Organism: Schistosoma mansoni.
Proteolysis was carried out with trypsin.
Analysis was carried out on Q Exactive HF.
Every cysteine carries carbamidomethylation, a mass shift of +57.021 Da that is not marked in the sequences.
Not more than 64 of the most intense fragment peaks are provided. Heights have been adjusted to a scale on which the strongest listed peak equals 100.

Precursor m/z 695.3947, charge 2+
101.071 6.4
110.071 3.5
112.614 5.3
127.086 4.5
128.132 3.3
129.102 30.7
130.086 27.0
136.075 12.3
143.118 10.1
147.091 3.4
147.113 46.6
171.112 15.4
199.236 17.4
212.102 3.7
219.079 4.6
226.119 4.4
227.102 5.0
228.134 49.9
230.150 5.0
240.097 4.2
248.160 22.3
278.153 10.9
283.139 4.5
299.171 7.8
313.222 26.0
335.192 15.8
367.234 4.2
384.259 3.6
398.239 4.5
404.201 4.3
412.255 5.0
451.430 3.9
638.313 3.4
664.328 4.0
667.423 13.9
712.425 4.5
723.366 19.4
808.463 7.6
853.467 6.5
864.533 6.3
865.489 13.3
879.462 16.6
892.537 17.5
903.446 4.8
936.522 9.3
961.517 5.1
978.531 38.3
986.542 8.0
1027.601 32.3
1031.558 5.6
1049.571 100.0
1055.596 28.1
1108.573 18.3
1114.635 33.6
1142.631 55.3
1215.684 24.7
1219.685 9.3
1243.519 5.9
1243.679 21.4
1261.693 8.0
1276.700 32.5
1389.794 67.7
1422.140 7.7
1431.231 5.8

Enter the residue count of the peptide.
The peptide has 13 residues.

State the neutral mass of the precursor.
Take the m/z, subtract 1.00728, multiply what remains by 2, and you get 1388.775 Da.

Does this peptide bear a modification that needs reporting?
No modification to report.

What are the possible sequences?
LGGLAVRPQYSTK
Confidence: 99%

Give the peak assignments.
imm Q 101.071 | y1-H2O 129.102 | y1-NH3 130.086 | imm Y 136.075 | a2 143.118 | y1 147.113 | b2 171.112 | int PQ 226.119 | b3 228.134 | y2-H2O 230.150 | y2 248.160 | int GGLA 299.171 | y3 335.192 | a5 384.259 | b5 412.255 | b7 667.423 | y6 723.366 | y7 879.462 | b9 892.537 | y8-NH3 961.517 | y8 978.531 | a10 1027.601 | y9-H2O 1031.558 | y9 1049.571 | b10 1055.596 | a11 1114.635 | b11 1142.631 | a12 1215.684 | y11 1219.685 | b12 1243.679 | y12 1276.700

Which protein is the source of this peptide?
Fer-1-related (A0A5K4EP01), residues 187 to 199; number of other genes with the same peptide: 4.